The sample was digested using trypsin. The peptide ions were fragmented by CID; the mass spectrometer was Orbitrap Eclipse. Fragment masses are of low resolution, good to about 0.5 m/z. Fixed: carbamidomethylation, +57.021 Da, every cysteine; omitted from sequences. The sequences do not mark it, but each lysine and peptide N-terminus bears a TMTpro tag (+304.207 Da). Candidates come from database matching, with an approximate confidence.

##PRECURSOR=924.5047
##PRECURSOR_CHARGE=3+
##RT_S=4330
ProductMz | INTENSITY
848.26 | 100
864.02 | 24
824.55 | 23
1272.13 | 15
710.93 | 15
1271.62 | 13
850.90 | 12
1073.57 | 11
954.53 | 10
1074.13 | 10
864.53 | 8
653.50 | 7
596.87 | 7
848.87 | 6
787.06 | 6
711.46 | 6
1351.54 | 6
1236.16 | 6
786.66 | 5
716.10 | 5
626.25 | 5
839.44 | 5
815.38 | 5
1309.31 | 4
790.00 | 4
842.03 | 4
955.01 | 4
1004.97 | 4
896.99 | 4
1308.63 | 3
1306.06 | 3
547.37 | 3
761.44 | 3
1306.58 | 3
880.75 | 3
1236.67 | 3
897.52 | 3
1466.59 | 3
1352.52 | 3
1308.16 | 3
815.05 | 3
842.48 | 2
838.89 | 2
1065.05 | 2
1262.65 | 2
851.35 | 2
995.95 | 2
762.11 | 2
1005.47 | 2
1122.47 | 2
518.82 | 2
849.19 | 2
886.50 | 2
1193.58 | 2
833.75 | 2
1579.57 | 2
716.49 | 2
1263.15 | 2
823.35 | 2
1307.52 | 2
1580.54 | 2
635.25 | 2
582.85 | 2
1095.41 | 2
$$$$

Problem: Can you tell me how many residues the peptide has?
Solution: Number of residues: 21.

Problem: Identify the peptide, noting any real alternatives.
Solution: KVTVGVIDTGVDDTHPDLAPN
ID confidence: firm
Alternative assignments: none

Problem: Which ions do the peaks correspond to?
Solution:
mz,ion
626.25,y6
864.02,y8
1193.58,y11
1351.54,y13
1466.59,y14
518.82,b4^2+
653.50,b7^2+
710.93,b8^2+
761.44,b9^2+
790.00,b10^2+
839.44,b11^2+
896.99,b12^2+
954.53,b13^2+
1004.97,b14^2+
1073.57,b15^2+
1236.16,b18^2+
824.55,b18^3+
1272.13,b19^2+
848.26,b19^3+
1352.52,y13 13C